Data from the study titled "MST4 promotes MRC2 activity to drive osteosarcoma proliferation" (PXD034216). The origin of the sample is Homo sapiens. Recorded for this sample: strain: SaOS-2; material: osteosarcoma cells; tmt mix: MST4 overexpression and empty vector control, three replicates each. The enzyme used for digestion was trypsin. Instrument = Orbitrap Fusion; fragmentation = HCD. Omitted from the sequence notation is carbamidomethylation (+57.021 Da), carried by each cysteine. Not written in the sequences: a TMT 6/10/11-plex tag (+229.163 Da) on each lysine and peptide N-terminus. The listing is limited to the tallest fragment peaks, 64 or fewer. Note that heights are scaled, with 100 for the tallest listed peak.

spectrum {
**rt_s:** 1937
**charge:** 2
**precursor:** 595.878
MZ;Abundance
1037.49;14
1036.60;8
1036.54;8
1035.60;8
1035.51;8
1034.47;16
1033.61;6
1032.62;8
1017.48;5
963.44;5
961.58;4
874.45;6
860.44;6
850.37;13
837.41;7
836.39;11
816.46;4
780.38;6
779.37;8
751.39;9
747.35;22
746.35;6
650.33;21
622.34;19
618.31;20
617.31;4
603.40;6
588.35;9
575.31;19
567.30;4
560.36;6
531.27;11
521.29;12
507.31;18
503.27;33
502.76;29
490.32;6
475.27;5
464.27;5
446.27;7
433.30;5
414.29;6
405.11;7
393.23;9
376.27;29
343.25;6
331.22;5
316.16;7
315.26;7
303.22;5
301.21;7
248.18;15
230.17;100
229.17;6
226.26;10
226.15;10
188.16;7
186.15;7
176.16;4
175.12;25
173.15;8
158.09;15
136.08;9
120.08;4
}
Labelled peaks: 376.27: y1 +K | 490.32: y2 +N | 603.40: y3 +I | 331.22: b1 +T | 475.27: b3 +SG | 588.35: b4 +I | 303.22: a1 | 560.36: a4 | 230.17: intact tag
Best match: TSGIINK (confidence 90%)
Modifications: only the fixed ones; Chemical formula: C47[13C]8H97N11[15N]2O15; Theoretical neutral mass: 1189.7436 Da; Intensity explained: 23%; Bonds covered: 5 of 6; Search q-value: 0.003; Protein: Methyl-CpG-binding domain protein 4 (MBD4, O95243); Protein positions: 329-335